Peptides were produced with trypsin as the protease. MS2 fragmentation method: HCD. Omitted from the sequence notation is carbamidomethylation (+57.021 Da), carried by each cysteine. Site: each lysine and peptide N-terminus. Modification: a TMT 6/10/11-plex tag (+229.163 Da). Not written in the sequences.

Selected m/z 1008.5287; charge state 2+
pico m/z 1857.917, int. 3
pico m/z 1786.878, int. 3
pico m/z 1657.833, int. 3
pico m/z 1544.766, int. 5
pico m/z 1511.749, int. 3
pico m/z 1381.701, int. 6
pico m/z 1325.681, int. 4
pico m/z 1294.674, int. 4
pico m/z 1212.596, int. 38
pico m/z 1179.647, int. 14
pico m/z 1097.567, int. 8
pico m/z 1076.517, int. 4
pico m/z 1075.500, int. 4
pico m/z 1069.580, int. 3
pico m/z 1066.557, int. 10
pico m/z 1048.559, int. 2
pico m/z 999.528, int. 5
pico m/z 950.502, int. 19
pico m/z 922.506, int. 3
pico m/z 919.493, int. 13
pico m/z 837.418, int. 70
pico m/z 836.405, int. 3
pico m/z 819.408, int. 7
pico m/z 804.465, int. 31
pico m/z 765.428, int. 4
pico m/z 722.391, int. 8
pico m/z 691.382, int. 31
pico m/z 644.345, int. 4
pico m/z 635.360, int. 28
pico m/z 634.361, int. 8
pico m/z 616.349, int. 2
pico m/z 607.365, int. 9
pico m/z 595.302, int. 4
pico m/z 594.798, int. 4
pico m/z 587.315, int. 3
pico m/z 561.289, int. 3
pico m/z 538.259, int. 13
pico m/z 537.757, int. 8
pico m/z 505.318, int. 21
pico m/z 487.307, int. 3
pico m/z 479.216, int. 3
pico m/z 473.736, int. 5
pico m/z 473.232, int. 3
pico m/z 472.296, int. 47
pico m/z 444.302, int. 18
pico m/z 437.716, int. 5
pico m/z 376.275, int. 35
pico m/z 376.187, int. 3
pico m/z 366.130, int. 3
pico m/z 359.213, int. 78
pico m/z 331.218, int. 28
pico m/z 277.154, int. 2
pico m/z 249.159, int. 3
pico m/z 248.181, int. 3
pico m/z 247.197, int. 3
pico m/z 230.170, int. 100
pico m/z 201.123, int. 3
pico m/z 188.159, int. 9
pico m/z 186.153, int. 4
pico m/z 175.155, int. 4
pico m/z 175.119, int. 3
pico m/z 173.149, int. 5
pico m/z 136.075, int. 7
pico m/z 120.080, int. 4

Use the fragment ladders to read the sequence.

The 2+ precursor ion, m/z 1008.5287, has neutral mass 2015.043 Da.

y series, C-terminal residue first, counted from water plus a proton (19.018):
y1 376.275: +357.257 = K(+229.16)
y2 505.318: +129.043 = E
y3 634.361: +129.043 = E
y4 691.382: +57.021 = G
y5 804.465: +113.083 = L/I
y6 919.493: +115.028 = D
y7 1066.557: +147.064 = F
y8 1179.647: +113.090 = L/I
y9 1294.674: +115.027 = D
y10 1381.701: +87.027 = S
y11 1544.766: +163.065 = Y
Subtract the last y ion from the whole peptide (MH+): 471.28 = possibly E + L/I, or N + Q, after taking off the terminal +229.16

We read the b series from the N-terminus, starting from a proton (1.007):
b1 359.213: +358.206 = E with the terminal +229.16
b2 472.296: +113.083 = L/I
b3 635.360: +163.064 = Y
b4 722.391: +87.031 = S
b5 837.418: +115.027 = D
b6 950.502: +113.084 = L/I
b7 1097.567: +147.065 = F
b8 1212.596: +115.029 = D
b9 1325.681: +113.085 = L/I
b(n) 1511.749: +186.068 = possibly W, or A + D, or E + G
The gap from the last b ion to the whole peptide (MH+, less water) is 486.29, which corresponds to possibly E + K(+229.16)

The peptide ELYSDLFDIGEEK is the match, with a theoretical mass of 2015.050 Da. These steps cannot tell L from I.

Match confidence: 99%
Peak annotations: {"376.275": "y1", "505.318": "y2", "634.361": "y3", "691.382": "y4", "804.465": "y5", "919.493": "y6", "1066.557": "y7", "1179.647": "y8", "1294.674": "y9", "1381.701": "y10", "1544.766": "y11", "359.213": "b1", "472.296": "b2", "635.360": "b3", "722.391": "b4", "837.418": "b5", "950.502": "b6", "1097.567": "b7", "1212.596": "b8", "1325.681": "b9", "1511.749": "b11", "487.307": "y2-H2O", "616.349": "y3-H2O", "1048.559": "y7-H2O", "819.408": "b5-H2O", "331.218": "a1", "444.302": "a2", "607.365": "a3", "922.506": "a6", "1069.580": "a7", "999.528": "parent-H2O 2+", "249.159": "int LY-CO", "277.154": "int LY", "366.130": "int YSD", "376.187": "int DLF", "479.216": "int LYSD", "120.080": "immonium F", "136.075": "immonium Y", "230.170": "tag ion"}